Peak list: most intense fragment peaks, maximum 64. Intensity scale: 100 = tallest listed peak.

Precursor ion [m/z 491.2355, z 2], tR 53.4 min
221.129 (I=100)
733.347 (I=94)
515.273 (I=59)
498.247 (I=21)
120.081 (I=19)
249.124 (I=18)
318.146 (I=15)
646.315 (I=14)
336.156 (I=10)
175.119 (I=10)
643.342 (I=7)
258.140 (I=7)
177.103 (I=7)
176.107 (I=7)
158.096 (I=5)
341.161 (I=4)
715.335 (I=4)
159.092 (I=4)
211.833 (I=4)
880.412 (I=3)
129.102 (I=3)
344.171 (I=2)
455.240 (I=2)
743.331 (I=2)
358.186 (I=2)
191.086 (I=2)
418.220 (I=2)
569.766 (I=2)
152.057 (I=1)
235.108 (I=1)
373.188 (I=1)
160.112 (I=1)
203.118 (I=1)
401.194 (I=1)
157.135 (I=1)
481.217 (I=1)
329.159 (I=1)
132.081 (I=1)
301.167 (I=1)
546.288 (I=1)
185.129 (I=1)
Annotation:
| m/z | ion |
|---|---|
| 175.119 | y1 +R |
| 418.220 | y3 +GW |
| 515.273 | y4 +P |
| 258.140 | y4(2+) |
| 646.315 | y5 +M |
| 733.347 | y6 +S |
| 880.412 | y7 +F |
| 249.124 | b2 +TF |
| 336.156 | b3 +S |
| 344.171 | y2-17 |
| 401.194 | y3-17 |
| 498.247 | y4-17 |
| 715.335 | y6-18 |
| 318.146 | b3-18 |
| 221.129 | a2 |
| 235.108 | int. FS |
| 341.161 | int. PGW |
| 120.081 | Imm-F |
| 159.092 | Imm-W |
Peptide: TFSMPGWR
Match probability: 0.99
Modifications: none; Formula: C45H64N12O11S; Mass error: +2.7 ppm; Matched intensity: 88%; Bonds covered: 6 of 7; Protein match: Aminotransferase (BruAb1_1276, Q57CM1); Position in protein: 240-247; Protein's organism: Brucella abortus; Measured neutral mass: 980.456 Da; Order taken from the database: G6-W7

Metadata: Sample organism: Brucella abortus. Conditions of this sample: strain: 104-M; material: cells. The proteins underwent trypsin digestion. Instrument used: Q Exactive.